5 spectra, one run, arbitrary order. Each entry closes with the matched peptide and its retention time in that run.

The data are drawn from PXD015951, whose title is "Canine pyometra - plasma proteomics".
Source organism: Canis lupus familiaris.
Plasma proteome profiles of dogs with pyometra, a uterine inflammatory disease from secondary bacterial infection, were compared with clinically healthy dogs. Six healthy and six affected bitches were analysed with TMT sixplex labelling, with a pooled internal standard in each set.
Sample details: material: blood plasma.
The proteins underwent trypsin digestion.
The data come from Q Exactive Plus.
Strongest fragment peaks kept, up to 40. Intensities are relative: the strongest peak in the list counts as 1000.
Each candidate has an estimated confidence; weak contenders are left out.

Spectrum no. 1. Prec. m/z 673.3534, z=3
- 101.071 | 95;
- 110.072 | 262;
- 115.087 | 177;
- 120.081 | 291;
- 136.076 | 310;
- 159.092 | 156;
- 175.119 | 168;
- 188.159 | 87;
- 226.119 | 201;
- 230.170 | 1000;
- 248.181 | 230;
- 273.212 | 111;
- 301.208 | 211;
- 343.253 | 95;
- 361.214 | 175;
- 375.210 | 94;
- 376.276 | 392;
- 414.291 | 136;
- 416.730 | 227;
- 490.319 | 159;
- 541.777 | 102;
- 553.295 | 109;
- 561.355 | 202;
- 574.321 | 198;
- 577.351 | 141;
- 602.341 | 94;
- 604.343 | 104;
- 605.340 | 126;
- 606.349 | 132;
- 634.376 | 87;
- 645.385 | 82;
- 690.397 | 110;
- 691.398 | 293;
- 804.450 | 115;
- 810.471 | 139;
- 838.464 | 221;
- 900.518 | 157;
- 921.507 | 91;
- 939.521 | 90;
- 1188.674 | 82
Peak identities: 376.276 -> y1, 490.319 -> y2, 561.355 -> y3, 690.397 -> y4, 301.208 -> b1, 414.291 -> b2, 577.351 -> b3, 634.376 -> b4, 691.398 -> b5, 838.464 -> b6, 939.521 -> b7, 921.507 -> b7-18, 273.212 -> a1, 810.471 -> a6, 101.071 -> immonium Q, 120.081 -> immonium F, 136.076 -> immonium Y, 230.170 -> cleaved tag
Assignment: (tmt)-ALYGGFTM(ox)QNEANK(tmt)
ID confidence: firm
Elution time: 83.6 minutes

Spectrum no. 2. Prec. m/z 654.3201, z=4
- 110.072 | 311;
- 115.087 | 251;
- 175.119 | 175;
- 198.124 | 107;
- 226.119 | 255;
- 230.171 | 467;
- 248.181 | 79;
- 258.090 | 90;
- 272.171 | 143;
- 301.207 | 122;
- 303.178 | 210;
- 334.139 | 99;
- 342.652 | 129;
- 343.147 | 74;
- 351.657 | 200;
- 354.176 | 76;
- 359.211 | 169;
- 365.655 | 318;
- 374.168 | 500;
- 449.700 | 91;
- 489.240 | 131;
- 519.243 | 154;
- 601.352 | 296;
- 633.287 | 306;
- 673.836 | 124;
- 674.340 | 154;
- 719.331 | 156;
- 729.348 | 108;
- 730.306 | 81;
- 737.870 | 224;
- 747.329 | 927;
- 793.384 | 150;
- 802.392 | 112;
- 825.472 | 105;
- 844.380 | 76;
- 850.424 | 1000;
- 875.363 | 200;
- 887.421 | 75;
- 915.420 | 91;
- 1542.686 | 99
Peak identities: 175.119 -> y1, 303.178 -> y2, 489.240 -> y4, 875.363 -> y7, 673.836 -> y10^2, 737.870 -> y11^2, 850.424 -> y13^2, 359.211 -> b1, 519.243 -> b2, 633.287 -> b3, 747.329 -> b4, 844.380 -> b5, 915.420 -> b6, 729.348 -> y11-17^2, 793.384 -> y12-17^2, 730.306 -> b4-17, 719.331 -> a4, 887.421 -> a6, 198.124 -> PQ-28 internal, 226.119 -> PQ internal, 258.090 -> PC(cam) internal, 354.176 -> PQQ internal, 825.472 -> PQQGGK(tmt) internal, 230.171 -> cleaved tag, 674.340 -> y10^2 iso1
Assignment: (tmt)-EC(cam)NNPAPQQGGK(tmt)PC(cam)EGEQR
ID confidence: firm
Elution time: 51.3 minutes

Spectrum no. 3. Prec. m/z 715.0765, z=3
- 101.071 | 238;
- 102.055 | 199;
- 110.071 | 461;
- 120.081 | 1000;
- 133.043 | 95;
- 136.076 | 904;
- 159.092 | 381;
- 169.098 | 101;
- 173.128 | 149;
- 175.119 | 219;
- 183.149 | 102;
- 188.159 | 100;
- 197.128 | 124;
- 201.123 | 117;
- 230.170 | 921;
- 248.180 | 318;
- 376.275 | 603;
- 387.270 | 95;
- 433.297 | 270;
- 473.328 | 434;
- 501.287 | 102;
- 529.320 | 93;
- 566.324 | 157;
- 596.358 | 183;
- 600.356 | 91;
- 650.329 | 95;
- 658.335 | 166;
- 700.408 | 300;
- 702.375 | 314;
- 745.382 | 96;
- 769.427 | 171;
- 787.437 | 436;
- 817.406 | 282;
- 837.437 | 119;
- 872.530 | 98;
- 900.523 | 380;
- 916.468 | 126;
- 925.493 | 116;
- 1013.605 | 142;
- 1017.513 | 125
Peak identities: 175.119 -> y1, 387.270 -> y3, 702.375 -> y6, 817.406 -> y7, 916.468 -> y8, 1017.513 -> y9, 700.408 -> b4, 787.437 -> b5, 900.523 -> b6, 1013.605 -> b7, 769.427 -> b5-18, 872.530 -> a6, 102.055 -> immonium E, 230.170 -> cleaved tag
Assignment: (tmt)-ILEDSLLLTVDGEEVLR
ID confidence: firm
Elution time: 122.4 minutes

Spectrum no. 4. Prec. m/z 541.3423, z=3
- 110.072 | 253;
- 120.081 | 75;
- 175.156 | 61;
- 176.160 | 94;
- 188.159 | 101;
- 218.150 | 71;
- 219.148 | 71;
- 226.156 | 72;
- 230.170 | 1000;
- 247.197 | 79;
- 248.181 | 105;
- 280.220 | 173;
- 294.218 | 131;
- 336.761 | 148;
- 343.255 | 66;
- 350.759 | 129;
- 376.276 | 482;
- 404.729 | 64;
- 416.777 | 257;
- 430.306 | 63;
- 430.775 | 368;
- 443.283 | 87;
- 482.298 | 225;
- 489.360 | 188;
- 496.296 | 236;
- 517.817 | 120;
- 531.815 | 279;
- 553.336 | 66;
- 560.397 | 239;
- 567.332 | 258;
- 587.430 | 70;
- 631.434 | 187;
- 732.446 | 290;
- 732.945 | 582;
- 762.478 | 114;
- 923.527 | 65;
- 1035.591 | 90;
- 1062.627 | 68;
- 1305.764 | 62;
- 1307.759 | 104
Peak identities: 376.276 -> y1, 489.360 -> y2, 560.397 -> y3, 631.434 -> y4, 762.478 -> y5, 1035.591 -> y7, 587.430 -> b1, 294.218 -> b1^2, 350.759 -> b2^2, 430.775 -> b3^2, 496.296 -> b4^2, 1062.627 -> b5, 531.815 -> b5^2, 567.332 -> b6^2, 230.170 -> cleaved tag
Assignment: (tmt)-K(tmt)LC(cam)MAALK(tmt)
ID confidence: firm
Elution time: 78.0 minutes

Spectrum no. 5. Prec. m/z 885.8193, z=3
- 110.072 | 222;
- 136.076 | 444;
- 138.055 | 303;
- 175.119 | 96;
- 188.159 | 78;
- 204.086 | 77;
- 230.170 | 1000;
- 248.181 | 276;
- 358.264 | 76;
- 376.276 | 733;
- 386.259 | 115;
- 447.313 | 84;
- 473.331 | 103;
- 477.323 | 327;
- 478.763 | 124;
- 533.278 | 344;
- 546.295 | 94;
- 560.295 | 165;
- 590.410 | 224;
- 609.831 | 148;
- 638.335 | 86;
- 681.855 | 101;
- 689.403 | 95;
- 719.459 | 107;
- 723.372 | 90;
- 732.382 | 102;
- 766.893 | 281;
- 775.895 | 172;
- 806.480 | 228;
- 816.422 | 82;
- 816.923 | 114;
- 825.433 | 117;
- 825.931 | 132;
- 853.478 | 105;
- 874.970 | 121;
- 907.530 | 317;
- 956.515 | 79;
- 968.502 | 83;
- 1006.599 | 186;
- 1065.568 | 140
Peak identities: 376.276 -> y1, 477.323 -> y2, 590.410 -> y3, 719.459 -> y4, 806.480 -> y5, 907.530 -> y6, 1006.599 -> y7, 956.515 -> b6, 478.763 -> b6^2, 560.295 -> b7^2, 609.831 -> b8^2, 638.335 -> b9^2, 681.855 -> b10^2, 732.382 -> b11^2, 775.895 -> b12^2, 825.433 -> b13^2, 874.970 -> b14^2, 358.264 -> y1-18, 723.372 -> b11-18^2, 766.893 -> b12-18^2, 816.422 -> b13-18^2, 816.923 -> b13-17^2, 136.076 -> immonium Y, 230.170 -> cleaved tag, 825.931 -> b13^2 iso1
Assignment: (tmt)-NREPVMYVGSTSVVTSELTK(tmt)
ID confidence: firm
Elution time: 87.9 minutes